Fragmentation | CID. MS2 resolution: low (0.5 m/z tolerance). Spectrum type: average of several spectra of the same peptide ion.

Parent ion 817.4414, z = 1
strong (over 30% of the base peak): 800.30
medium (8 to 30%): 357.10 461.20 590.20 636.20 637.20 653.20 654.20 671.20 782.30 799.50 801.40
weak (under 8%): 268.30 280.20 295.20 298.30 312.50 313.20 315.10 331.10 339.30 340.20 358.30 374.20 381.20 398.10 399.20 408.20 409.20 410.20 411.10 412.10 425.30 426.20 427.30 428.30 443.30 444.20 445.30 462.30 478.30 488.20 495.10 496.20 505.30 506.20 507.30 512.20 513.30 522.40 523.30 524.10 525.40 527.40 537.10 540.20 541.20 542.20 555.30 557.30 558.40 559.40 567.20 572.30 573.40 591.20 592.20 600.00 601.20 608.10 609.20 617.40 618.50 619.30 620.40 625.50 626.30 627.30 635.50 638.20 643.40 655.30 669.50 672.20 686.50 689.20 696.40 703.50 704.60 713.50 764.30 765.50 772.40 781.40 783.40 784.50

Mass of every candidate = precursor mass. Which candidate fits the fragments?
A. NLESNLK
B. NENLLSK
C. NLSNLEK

Answer: A
Matched b and y ion counts: 8 for A, 3 for B and 5 for C.

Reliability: 0.99
Peaks accounted for: 357.10 = b3 or y3-NH3, 461.20 = y4, 462.30 = y4 13C, 590.20 = y5, 591.20 = y5 13C, 653.20 = b6-H2O, 671.20 = b6, 672.20 = b6 13C, 799.50 = p-H2O, 800.30 = p-NH3